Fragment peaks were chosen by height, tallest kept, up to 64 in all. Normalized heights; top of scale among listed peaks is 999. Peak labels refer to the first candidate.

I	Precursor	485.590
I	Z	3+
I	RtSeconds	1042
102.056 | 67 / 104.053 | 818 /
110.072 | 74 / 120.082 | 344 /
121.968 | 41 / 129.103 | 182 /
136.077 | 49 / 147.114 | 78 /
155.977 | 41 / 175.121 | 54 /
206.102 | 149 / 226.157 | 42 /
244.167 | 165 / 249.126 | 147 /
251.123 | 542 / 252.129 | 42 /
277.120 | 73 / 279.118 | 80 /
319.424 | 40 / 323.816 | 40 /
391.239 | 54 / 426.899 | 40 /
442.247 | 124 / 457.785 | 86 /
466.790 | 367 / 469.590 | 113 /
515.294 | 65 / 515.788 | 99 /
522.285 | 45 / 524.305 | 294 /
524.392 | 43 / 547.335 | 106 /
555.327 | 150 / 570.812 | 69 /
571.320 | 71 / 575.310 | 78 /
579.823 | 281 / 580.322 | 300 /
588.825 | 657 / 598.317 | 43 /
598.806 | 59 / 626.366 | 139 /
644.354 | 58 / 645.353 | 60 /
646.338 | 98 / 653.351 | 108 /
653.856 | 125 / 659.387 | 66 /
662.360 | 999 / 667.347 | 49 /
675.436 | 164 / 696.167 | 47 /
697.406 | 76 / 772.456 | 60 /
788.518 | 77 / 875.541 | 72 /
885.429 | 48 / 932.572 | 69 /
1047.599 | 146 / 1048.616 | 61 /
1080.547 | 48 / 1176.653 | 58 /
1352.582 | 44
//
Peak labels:
m/z 147.114: y1
m/z 244.167: y2
m/z 391.239: y3
m/z 547.335: y4
m/z 675.436: y5
m/z 788.518: y6
m/z 932.572: y8
m/z 466.790: y8(2+)
m/z 1047.599: y9
m/z 524.305: y9(2+)
m/z 1176.653: y10
m/z 588.825: y10(2+)
m/z 662.360: y11(2+)
m/z 279.118: b2
m/z 129.103: y1-H2O
m/z 226.157: y2-H2O
m/z 457.785: y8-H2O(2+)
m/z 515.294: y9-H2O(2+)
m/z 515.788: y9-NH3(2+)
m/z 579.823: y10-H2O(2+)
m/z 653.351: y11-H2O(2+)
m/z 251.123: a2
m/z 249.126: internal-FE-CO
m/z 277.120: internal-FE
m/z 102.056: imm E
m/z 104.053: imm M
m/z 120.082: imm F
m/z 580.322: y10-H2O(2+)+i
m/z 653.856: y11-H2O(2+)+i
Likeliest peptide: MFEDGSIKRFPK (99%)
Mods: none
Monoisotopic mass: 1453.7388 Da
Bond coverage: 10 of 11
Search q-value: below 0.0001
From protein: Small ribosomal subunit protein uS2 (rpsB, A0A4P6HGZ6)
Protein positions: 120-131

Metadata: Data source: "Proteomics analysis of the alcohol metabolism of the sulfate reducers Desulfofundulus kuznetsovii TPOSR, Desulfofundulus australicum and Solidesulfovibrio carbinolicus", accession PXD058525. Proteolytic enzyme: trypsin. Instrument and fragmentation method: Orbitrap Exploris 480, HCD.